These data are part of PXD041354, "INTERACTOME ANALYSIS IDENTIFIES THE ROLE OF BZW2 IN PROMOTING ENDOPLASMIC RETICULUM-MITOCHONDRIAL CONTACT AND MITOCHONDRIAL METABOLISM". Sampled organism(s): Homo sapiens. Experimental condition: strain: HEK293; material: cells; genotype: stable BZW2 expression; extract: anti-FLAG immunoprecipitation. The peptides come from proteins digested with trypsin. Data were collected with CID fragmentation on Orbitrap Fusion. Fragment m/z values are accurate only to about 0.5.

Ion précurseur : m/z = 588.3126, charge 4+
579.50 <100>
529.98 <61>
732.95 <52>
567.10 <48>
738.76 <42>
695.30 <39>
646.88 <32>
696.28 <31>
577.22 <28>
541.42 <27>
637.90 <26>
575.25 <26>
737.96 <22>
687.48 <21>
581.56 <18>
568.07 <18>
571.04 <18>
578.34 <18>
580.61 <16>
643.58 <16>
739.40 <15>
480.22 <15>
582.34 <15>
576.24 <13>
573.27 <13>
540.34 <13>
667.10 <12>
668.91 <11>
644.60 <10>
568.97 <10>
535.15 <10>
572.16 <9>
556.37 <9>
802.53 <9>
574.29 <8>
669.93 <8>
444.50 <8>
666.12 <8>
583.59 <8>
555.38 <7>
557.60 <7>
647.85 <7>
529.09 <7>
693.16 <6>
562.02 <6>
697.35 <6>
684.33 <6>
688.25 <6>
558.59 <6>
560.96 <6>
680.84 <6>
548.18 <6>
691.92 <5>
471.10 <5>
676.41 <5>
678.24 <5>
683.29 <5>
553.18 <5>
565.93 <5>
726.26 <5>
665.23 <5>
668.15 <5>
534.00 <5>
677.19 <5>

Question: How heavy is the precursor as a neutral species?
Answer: 2349.221 Da, from (m/z − 1.00728) × 4.

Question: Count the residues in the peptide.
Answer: Peptide length = 21 residues.

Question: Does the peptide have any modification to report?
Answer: Yes (a heavy SILAC label on K1, a heavy SILAC label on K4, a heavy SILAC label on K15 and a heavy SILAC label on K21).

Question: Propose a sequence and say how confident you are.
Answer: K(+8)ESK(+8)EEETSIDVAGK(+8)PNEVTK(+8)
Confidence in the match: 0.99
Not ruled out: none close

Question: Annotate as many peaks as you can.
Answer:
  529.98 y10++
  646.88 b11++
  687.48 y13++ or b12-H2O++
  695.30 y6+
  737.96 y14++
  738.76 y20+++
  802.53 y15++